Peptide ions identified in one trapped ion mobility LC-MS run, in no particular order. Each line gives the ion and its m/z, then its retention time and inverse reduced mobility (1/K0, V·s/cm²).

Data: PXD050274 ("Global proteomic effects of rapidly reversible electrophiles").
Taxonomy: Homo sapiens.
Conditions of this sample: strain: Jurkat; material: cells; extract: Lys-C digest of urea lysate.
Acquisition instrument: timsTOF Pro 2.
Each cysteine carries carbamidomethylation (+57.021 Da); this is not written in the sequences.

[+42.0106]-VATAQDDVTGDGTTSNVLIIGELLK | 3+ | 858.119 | 54.2 min | 1.052
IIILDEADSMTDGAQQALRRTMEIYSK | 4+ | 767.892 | 46.9 min | 0.970
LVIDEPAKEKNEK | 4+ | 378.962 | 18.2 min | 0.709
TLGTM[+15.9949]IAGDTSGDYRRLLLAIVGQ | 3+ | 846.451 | 48.7 min | 0.969
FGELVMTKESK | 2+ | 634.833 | 25.4 min | 0.959
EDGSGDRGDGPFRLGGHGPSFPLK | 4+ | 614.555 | 31.1 min | 0.893
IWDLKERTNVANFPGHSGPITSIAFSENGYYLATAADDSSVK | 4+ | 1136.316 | 40.2 min | 1.009
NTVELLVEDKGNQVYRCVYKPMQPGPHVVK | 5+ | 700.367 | 32.7 min | 0.922
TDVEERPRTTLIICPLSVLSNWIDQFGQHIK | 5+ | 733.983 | 56.3 min | 0.940
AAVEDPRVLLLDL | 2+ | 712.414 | 48.7 min | 0.971
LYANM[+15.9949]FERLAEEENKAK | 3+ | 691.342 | 29.1 min | 0.944
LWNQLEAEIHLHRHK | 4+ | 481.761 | 27.6 min | 0.733
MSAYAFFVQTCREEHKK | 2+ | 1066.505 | 29.5 min | 1.258
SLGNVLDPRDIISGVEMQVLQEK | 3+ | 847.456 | 51.3 min | 1.069
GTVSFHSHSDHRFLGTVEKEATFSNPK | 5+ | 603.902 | 25.8 min | 0.893